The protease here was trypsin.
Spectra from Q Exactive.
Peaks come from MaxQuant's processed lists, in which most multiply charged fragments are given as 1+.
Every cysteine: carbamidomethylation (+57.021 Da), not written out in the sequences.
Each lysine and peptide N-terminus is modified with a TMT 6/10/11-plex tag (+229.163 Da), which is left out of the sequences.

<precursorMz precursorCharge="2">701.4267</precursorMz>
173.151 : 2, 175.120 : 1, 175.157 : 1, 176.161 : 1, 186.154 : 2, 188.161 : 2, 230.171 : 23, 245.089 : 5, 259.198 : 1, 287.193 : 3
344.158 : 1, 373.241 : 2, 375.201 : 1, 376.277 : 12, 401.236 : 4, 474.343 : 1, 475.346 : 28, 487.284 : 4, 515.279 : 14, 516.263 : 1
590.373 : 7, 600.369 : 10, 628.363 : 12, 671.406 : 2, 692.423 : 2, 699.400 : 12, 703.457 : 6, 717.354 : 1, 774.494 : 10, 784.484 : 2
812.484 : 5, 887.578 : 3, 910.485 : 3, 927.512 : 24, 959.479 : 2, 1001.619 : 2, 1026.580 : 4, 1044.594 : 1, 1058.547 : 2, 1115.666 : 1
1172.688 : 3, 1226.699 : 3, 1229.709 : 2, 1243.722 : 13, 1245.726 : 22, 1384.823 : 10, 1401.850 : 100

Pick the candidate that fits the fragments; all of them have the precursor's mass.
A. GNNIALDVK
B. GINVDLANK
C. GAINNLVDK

Answer: A, GNNIALDVK.

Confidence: confident, 99%
Matched peaks: 376.277 y1, 475.346 y2, 590.373 y3, 703.457 y4, 774.494 y5, 887.578 y6, 1001.619 y7, 1115.666 y8, 287.193 b1, 401.236 b2, 515.279 b3, 628.363 b4, 699.400 b5, 812.484 b6, 927.512 b7, 1026.580 b8, 910.485 b7-NH3, 259.198 a1, 373.241 a2, 487.284 a3, 600.369 a4, 671.406 a5, 692.423 p-H2O^2+, 1401.850 p, 230.171 intact tag